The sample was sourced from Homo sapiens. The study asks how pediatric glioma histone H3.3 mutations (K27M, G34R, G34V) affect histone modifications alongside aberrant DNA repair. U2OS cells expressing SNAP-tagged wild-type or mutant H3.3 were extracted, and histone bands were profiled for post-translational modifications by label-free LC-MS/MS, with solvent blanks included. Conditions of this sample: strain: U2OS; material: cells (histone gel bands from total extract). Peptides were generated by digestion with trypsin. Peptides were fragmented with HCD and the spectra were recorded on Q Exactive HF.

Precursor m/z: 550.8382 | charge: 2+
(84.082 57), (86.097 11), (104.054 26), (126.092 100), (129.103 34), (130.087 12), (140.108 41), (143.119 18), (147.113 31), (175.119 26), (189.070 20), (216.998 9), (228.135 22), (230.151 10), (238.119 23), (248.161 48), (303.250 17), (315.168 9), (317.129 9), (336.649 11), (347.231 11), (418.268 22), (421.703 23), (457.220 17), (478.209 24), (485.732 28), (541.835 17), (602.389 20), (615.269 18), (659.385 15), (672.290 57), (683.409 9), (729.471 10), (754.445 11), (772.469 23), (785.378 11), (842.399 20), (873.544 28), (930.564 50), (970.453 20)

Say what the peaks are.
m/z 147.113: y1 +K
m/z 248.161: y2 +T
m/z 347.231: y3 +V
m/z 418.268: y4 +A
m/z 602.389: y5 +K[Propionyl]
m/z 683.409: b5
m/z 754.445: b6 +A
m/z 129.103: y1-H2O
m/z 130.087: y1-NH3
m/z 230.151: a2
m/z 541.835: p-H2O²⁺
m/z 84.082: immonium K-NH3
m/z 86.097: immonium L/I

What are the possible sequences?
1. EKLQK[Propionyl]AVTK (fairly confident, 90%)